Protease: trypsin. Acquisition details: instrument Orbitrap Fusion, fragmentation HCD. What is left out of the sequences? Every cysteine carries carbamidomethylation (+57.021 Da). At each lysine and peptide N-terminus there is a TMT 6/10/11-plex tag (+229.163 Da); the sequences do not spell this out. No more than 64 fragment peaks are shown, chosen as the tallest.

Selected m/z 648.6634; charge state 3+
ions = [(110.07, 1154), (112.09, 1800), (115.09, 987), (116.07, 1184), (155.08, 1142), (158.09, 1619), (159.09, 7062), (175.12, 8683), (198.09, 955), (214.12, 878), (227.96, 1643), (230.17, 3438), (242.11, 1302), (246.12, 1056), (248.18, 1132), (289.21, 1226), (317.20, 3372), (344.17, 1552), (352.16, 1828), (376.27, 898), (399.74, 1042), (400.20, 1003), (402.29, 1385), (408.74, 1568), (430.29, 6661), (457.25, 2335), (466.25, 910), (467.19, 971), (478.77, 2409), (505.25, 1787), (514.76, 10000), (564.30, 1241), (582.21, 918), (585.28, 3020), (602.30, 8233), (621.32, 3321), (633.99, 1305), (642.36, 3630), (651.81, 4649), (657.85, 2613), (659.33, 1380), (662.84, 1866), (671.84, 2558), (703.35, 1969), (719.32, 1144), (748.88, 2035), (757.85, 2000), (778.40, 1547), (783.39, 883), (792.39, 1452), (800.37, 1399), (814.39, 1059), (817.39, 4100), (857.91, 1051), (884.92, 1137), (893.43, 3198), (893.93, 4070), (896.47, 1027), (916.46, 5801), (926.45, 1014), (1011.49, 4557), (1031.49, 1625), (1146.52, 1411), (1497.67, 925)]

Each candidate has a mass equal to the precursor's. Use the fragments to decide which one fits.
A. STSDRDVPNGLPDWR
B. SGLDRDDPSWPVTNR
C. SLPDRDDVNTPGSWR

(C)
Matches among the b and y ions: 5 for A, 3 for B and 22 for C.

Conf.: confident
Peak annotations: y(1) = 175.12, y(4) = 505.25, y(5) = 602.30, y(6) = 703.35, y(7) = 817.39, y(8) = 916.46, y(9) = 1031.49, y(10) = 1146.52, y(11)++ = 651.81, y(13)++ = 757.85, y(14)++ = 814.39, b(1) = 317.20, b(2) = 430.29, b(4) = 642.36, b(5)++ = 399.74, b(6)++ = 457.25, b(7)++ = 514.76, b(8)++ = 564.30, b(9)++ = 621.32, b(10)++ = 671.84, b(12)++ = 748.88, b(13)++ = 792.39, y(1)-NH3 = 158.09, y(2)-NH3 = 344.17, y(5)-NH3 = 585.28, y(7)-NH3 = 800.37, y(7)-H2O++ = 400.20, y(13)-NH3 = 1497.67, b(6)-NH3 = 896.47, b(7)-NH3 = 1011.49, b(10)-H2O++ = 662.84, b(13)-H2O++ = 783.39, a(1) = 289.21, a(2) = 402.29, PG internal = 155.08, VN internal = 214.12, PGS internal = 242.11, imm(R-NH3) = 112.09, imm(W) = 159.09, whole tag = 230.17